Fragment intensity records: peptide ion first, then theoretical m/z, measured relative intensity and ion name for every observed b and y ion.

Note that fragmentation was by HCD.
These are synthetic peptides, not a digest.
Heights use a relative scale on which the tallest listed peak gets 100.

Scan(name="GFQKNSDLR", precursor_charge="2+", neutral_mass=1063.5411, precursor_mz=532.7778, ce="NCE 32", peakList=[(175.119,16,"y1+"),(205.097,28,"b2+"),(288.203,58,"y2+"),(333.156,12,"b3+"),(366.704,13,"y6++"),(403.230,6,"y3+"),(430.733,17,"y7++"),(461.251,2,"b4+"),(490.262,28,"y4+"),(504.267,11,"y8++"),(575.294,6,"b5+"),(604.305,100,"y5+"),(732.400,87,"y6+"),(777.353,12,"b7+"),(860.458,29,"y7+")])

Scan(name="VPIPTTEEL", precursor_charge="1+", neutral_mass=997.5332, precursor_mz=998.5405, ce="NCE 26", peakList=[(197.128,4,"b2+"),(310.213,3,"b3+"),(407.265,2,"b4+"),(491.235,2,"y4+"),(508.313,4,"b5+"),(609.361,4,"b6+"),(689.335,100,"y6+"),(738.403,10,"b7+"),(802.419,5,"y7+"),(867.446,13,"b8+"),(899.472,7,"y8+")])

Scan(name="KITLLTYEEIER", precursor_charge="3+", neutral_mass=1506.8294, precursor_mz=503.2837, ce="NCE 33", peakList=[(175.119,28,"y1+"),(209.126,2,"y3++"),(242.186,3,"b2+"),(304.162,24,"y2+"),(335.729,2,"b6++"),(343.234,5,"b3+"),(417.246,42,"y3+"),(419.701,4,"y6++"),(456.318,25,"b4+"),(470.225,1,"y7++"),(546.288,85,"y4+"),(569.402,29,"b5+"),(670.450,26,"b6+"),(675.331,100,"y5+"),(833.513,9,"b7+"),(838.394,42,"y6+"),(939.442,14,"y7+"),(962.556,3,"b8+"),(1091.598,2,"b9+")])

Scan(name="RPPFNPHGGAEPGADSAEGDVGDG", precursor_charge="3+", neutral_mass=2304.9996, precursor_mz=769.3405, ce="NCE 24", peakList=[(191.066,9,"y2+"),(248.088,9,"y3+"),(347.156,7,"y4+"),(480.744,2,"b9++"),(516.262,5,"b10++"),(519.205,4,"y6+"),(580.783,49,"b11++"),(612.325,3,"b5+"),(629.310,3,"b12++"),(657.821,5,"b13++"),(693.339,16,"b14++"),(750.853,22,"b15++"),(794.369,18,"b16++"),(829.887,29,"b17++"),(846.437,3,"b7+"),(894.408,28,"b18++"),(922.919,8,"b19++"),(980.433,100,"b20++"),(1029.967,24,"b21++"),(1058.478,9,"b22++"),(1146.455,6,"y13+"),(1160.560,10,"b11+")])

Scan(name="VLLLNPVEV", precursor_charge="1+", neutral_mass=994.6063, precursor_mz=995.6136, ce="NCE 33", peakList=[(213.160,94,"b2+"),(247.129,20,"y2+"),(326.244,93,"b3+"),(346.197,9,"y3+"),(439.328,14,"b4+"),(443.250,100,"y4+"),(553.371,17,"b5+"),(557.293,15,"y5+"),(650.424,8,"b6+"),(878.535,3,"b8+")])

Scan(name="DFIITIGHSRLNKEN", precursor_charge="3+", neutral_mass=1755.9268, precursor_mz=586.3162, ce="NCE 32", peakList=[(133.061,8,"y1+"),(262.103,3,"y2+"),(263.103,89,"b2+"),(376.187,31,"b3+"),(390.198,6,"y3+"),(489.271,3,"b4+"),(499.262,10,"y8++"),(527.773,36,"y9++"),(584.315,32,"y10++"),(590.318,1,"b5+"),(634.839,100,"y11++"),(684.375,1,"b12++"),(691.381,93,"y12++"),(747.923,35,"y13++"),(748.423,25,"b13++"),(773.426,3,"y6+"),(860.458,7,"y7+"),(997.517,4,"y8+"),(1054.539,14,"y9+"),(1167.623,3,"y10+"),(1268.671,1,"y11+")])

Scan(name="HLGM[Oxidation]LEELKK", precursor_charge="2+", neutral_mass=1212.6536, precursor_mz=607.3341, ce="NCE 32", peakList=[(147.113,26,"y1+"),(251.150,100,"b2+"),(275.208,26,"y2+"),(308.172,6,"b3+"),(349.171,3,"b6++"),(388.292,14,"y3+"),(413.692,1,"b7++"),(455.207,8,"b4+"),(517.334,10,"y4+"),(534.281,2,"b9++"),(538.805,5,"y9++"),(568.291,7,"b5+"),(646.377,4,"y5+"),(697.334,13,"b6+"),(759.461,5,"y6+"),(826.376,31,"b7+"),(906.496,3,"y7+"),(939.460,30,"b8+"),(963.518,56,"y8+"),(1067.555,8,"b9+"),(1076.602,22,"y9+")])